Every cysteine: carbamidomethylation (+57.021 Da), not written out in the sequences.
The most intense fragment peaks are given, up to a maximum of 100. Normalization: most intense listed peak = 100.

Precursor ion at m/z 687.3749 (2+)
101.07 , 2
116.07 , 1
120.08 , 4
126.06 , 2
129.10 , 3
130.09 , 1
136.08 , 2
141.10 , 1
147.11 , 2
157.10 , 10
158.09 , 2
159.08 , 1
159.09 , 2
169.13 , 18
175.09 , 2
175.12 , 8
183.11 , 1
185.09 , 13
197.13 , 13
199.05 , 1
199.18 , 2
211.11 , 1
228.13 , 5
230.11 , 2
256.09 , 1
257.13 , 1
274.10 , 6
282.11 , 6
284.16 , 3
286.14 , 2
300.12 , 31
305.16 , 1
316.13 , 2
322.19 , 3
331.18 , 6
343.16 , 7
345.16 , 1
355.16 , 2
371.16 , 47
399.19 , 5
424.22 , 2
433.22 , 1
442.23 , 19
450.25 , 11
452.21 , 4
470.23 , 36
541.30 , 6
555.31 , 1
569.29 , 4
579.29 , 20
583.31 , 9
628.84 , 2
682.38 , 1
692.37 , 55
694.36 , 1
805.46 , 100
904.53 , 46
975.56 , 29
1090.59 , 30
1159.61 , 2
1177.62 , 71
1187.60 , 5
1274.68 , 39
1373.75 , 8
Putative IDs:
1. VPSDAVILEQFR (confidence 99%)
PTMs: none | Molecular formula: C62H100N16O19 | Monoisotopic mass: 1372.7351 Da | Error: +0.1 ppm | Bond coverage: 11 of 11 | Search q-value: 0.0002 | Protein: Eukaryotic translation initiation factor 3 subunit 7-like protein (Tb06.26G9.950, Q587A3) | Residues: 116-127 | Species: Trypanosoma brucei | Residues whose order the peaks leave open: none
Interpreted peaks: immonium Q 101.07; immonium F 120.08; internal PS-CO 157.10; y1-NH3 158.09; a2 169.13; y1 175.12; internal PS 185.09; b2 197.13; internal SDA-H2O 256.09; internal SDA 274.10; internal PSD-H2O 282.11; b3 284.16; internal DAV 286.14; internal PSD 300.12; y2-NH3 305.16; y2 322.19; internal PSDA 371.16; b4 399.19; y3-NH3 433.22; a5 442.23; y3 450.25; b5-H2O 452.21; b5 470.23; a6 541.30; b6 569.29; y4 579.29; internal PSDAVI 583.31; y11-H2O^2 628.84; b7 682.38; y5 692.37; y6 805.46; y7 904.53; y8 975.56; y9 1090.59; y10-H2O 1159.61; y10 1177.62; y11 1274.68; parent 1373.75

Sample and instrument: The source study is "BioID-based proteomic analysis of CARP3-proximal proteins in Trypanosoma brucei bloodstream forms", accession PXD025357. Sample: Trypanosoma brucei. Sample conditions: material: cells; time: bloodstream form. Proteins were proteolysed with trypsin. Data were collected on Q Exactive. Where isotope peaks gave a fragment's charge, it was converted to its singly charged m/z.